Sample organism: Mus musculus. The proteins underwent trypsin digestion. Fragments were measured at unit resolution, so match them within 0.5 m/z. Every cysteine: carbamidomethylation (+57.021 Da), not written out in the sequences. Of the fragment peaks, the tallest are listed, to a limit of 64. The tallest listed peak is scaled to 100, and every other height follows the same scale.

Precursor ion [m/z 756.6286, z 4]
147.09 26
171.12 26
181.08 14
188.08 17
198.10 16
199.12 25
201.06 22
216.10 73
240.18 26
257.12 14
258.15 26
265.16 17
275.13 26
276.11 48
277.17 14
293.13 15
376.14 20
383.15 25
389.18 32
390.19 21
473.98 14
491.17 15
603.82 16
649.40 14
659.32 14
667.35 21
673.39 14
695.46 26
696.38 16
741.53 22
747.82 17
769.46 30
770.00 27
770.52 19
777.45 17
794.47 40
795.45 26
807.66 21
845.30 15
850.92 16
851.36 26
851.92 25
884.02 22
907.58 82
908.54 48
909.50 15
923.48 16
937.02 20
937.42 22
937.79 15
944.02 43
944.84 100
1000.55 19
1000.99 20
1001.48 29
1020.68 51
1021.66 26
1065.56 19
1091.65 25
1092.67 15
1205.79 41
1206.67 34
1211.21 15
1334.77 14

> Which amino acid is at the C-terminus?
K (lysine).

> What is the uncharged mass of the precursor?
M = (m/z − 1.00728) × 4 = 3022.485 Da.

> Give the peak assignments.
147.09 [y1 +K], 275.13 [y2 +Q], 695.46 [y5 +RYT], 794.47 [y6 +V], 907.58 [y7 +L], 1020.68 [y8 +I], 1091.65 [y9 +A], 1205.79 [y10 +N], 769.46 [y13(2+) +GFQ], 851.36 [y14(2+) +Y], 944.02 [y16(2+) +GE], 1000.99 [y17(2+) +L], 807.66 [y20(3+) +YEK], 937.02 [y23(3+) +CDL], 216.10 [b2 +TN], 376.14 [b3 +C], 491.17 [b4 +D], 258.15 [y2-17], 777.45 [y6-17], 198.10 [b2-18], 199.12 [b2-17], 188.08 [a2], 667.35 [y11(2+) or y17(3+)], 795.45 [y6+i], 908.54 [y7+i], 1021.66 [y8+i], 1092.67 [y9+i], 1206.67 [y10+i]

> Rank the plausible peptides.
1. TNCDLYEKLGEYGFQNAILVRYTQK (0.99)

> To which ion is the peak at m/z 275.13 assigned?
Peak at m/z 275.13, assigned y2: the last 2 residues (QK), charge 1+.

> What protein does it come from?
Albumin (Alb, P07724), residues 414 to 438.